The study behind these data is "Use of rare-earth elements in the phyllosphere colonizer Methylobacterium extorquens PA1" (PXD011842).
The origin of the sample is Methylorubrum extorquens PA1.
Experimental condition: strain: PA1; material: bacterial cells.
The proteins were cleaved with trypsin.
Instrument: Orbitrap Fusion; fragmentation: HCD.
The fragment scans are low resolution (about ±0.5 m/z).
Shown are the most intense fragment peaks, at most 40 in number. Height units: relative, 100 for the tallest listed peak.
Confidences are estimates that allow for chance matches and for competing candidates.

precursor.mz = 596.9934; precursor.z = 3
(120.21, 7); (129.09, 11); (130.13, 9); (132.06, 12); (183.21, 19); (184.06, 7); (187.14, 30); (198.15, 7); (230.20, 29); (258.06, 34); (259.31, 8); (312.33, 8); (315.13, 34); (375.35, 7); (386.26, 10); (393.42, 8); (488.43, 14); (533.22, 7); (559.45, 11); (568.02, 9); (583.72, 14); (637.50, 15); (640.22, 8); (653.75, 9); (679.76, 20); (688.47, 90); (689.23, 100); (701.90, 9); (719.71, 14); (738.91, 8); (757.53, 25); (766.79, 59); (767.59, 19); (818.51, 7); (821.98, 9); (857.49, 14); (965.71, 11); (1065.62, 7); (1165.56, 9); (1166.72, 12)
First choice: AWGVPITVFVERETGK
Match confidence: 99%
Also possible: none found
PTMs: none | Calculated mass: 1787.9570 Da | Intensity explained: 53% | Bonds covered: 9 of 15 | Protein: Isoleucine--tRNA ligase (ileS, A0AAX3WNY5)
Peak identities:
- y7, 818.51
- y8 +F, 965.71
- y9^2 +V, 533.22
- y10 +T, 1165.56
- y10^2, 583.72
- y11^2 +I, 640.22
- y12^2 +P, 688.47
- y14^2 +GV, 766.79
- b2 +AW, 258.06
- b3 +G, 315.13
- b15^2, 821.98
- y1-H2O, 129.09
- y2-NH3, 187.14
- y14-H2O^2, 757.53
- a2, 230.20
- a4, 386.26
- imm(F), 120.21